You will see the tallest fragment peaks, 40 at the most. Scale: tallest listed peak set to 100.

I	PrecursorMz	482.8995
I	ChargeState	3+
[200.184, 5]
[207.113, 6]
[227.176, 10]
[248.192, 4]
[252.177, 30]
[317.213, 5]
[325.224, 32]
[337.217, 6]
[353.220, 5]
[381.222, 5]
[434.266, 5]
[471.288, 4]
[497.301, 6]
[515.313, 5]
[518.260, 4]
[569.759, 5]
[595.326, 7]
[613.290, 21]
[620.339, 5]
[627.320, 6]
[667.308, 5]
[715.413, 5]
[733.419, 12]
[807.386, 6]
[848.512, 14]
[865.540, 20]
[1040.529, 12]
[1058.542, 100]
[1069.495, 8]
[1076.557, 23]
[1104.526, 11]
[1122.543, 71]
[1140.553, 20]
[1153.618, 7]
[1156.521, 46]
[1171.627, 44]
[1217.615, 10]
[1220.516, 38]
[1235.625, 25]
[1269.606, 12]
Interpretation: LLSFR(+6.02)S(+79.97)M(+15.99)EEAR(+6.02) - very likely, 95% / LLS(+79.97)FR(+6.02)SM(+15.99)EEAR(+6.02) - long shot, 5%
Mods: a heavy SILAC label on R5, phosphorylation on S6, oxidation on M7 and a heavy SILAC label on R11
Protein's organism: Homo sapiens
Residues whose order the peaks leave open: S3-E8, A10-R11
Labelled peaks (first sequence): 227.176 = b2, 252.177 = y2, 381.222 = y3, 518.260 = y8-H3PO4 2+, 667.308 = y10 2+, 1069.495 = y8-CH4SO, 1122.543 = y9-H3PO4, 1156.521 = y9-CH4SO, 1220.516 = y9, 1235.625 = y10-H3PO4, 1269.606 = y10-CH4SO

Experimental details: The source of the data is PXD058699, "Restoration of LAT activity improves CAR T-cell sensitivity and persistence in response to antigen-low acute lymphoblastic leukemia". Derived from Homo sapiens. Enzyme used for proteolysis: trypsin. Spectrometer: Q Exactive HF-X. Fragment m/z values are singly charged equivalents where a charge could be assigned, and as recorded otherwise.